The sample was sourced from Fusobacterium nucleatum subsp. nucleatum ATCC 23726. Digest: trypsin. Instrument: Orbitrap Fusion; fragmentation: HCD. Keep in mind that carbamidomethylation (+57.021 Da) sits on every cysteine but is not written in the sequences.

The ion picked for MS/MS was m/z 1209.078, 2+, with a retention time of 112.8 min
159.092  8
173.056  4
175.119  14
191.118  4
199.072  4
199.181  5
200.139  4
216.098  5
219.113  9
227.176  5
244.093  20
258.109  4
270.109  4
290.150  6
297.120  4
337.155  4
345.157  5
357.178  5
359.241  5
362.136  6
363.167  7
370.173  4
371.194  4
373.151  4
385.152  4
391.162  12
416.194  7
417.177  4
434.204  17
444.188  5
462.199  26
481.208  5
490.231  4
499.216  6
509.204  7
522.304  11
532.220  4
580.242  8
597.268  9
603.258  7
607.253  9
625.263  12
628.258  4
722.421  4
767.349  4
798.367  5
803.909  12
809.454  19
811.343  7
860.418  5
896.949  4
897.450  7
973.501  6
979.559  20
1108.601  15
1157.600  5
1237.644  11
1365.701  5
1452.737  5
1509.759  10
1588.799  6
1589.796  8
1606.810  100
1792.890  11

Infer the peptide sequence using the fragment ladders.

Neutral mass 2416.141 Da (precursor m/z 1209.078, 2+).

y ladder, read from the C-terminal end, beginning with water plus a proton (19.018):
y1 175.119: +156.101 = R
y3 359.241: +184.122 = tentatively A + L/I, order unknown
y4 522.304: +163.063 = Y
y6 722.421: +200.117 = tentatively L/I + S, or T + V, order unknown
y7 809.454: +87.033 = S
y9 979.559: +170.105 = tentatively A + V, or G + L/I, order unknown
y10 1108.601: +129.042 = E
y11 1237.644: +129.043 = E
y12 1365.701: +128.057 = Q
y13 1452.737: +87.036 = S
y14 1509.759: +57.022 = G
y15 1606.810: +97.051 = P
y16 1792.890: +186.080 = W
Delta (MH+ - last y): 624.26 = an unassigned stretch

b ladder as read from the N-terminus, with a proton (1.007) as the base:
b2 173.056: +172.049 = tentatively D + G, order unknown
b3 244.093: +71.037 = A
b4 391.162: +147.069 = F
b5 462.199: +71.037 = A
b6 625.263: +163.064 = Y
b7 811.343: +186.080 = W

Partial sequence: (172.049 Da)AFAYWPGSQEE(170.105 Da)S(200.117 Da)Y(184.122 Da)R.

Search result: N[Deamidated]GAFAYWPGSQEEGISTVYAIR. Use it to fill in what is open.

N[Deamidated]G accounts for the 172.049 gap (calc. 172.048).
GI accounts for the 170.105 gap (calc. 170.106).
TV accounts for the 200.117 gap (calc. 200.116).
AI accounts for the 184.122 gap (calc. 184.121).
Calculated mass 2416.134 Da; observed 2416.141 Da.

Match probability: 0.99
Labelled peaks: Imm-W 159.092; b2 173.056; y1 175.119; internal-AF-CO 191.118; a3 216.098; internal-AF 219.113; b3 244.093; internal-QE 258.109; internal-AFA 290.150; y3 359.241; a4 363.167; internal-PGSQ 370.173; b4-H2O 373.151; b4 391.162; a5 434.204; b5-H2O 444.188; b5 462.199; internal-PGSQE 499.216; y4 522.304; a6 597.268; b6-H2O 607.253; b6 625.263; internal-PGSQEE 628.258; y6 722.421; y15++ 803.909; y7 809.454; b7 811.343; y16++ 896.949; y16++ isotope 897.450; y9 979.559; y10 1108.601; y11 1237.644; y12 1365.701; y13 1452.737; y14 1509.759; y15-H2O 1588.799; y15-NH3 1589.796; y15 1606.810; y16 1792.890